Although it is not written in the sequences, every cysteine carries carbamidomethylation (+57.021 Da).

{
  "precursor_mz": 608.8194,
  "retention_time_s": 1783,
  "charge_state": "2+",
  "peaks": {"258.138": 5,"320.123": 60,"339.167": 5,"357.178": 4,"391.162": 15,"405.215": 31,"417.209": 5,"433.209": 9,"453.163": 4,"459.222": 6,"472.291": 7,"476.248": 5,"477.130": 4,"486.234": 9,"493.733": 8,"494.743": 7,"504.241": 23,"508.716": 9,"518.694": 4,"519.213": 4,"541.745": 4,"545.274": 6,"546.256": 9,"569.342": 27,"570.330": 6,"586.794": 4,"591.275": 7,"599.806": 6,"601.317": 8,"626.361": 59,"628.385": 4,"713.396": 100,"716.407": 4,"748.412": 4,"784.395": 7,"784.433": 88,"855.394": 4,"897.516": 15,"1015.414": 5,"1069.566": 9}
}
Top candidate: FGDIASGPPVTR
Posterior probability: 0.99
Mods: none; Chemical formula: C54H85N15O17; Monoisotopic mass: 1215.6248 Da; Precursor error: -0.4 ppm; Matched intensity: 77%; Bond coverage: 7 of 11; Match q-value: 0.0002; Protein's organism: Caulobacter vibrioides; Precursor neutral mass: 1215.624 Da; Termini: one end was not made by the enzyme; Order not shown by the fragments: G2-D3, P9-R12
Assignments:
320.123 → b3
339.167 → SGPP internal
357.178 → GDIA internal
405.215 → a4
433.209 → b4
472.291 → y4
476.248 → a5
486.234 → b5-H2O
504.241 → b5
569.342 → y5
591.275 → b6
626.361 → y6
713.396 → y7
784.433 → y8
897.516 → y9
1069.566 → y11

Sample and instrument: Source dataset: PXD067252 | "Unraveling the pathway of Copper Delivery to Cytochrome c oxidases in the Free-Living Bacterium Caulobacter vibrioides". The origin of the sample is Caulobacter vibrioides NA1000. Sample details: strain: NA1000; material: whole cells. Digestion protease: trypsin. For these measurements the instrument was timsTOF Pro.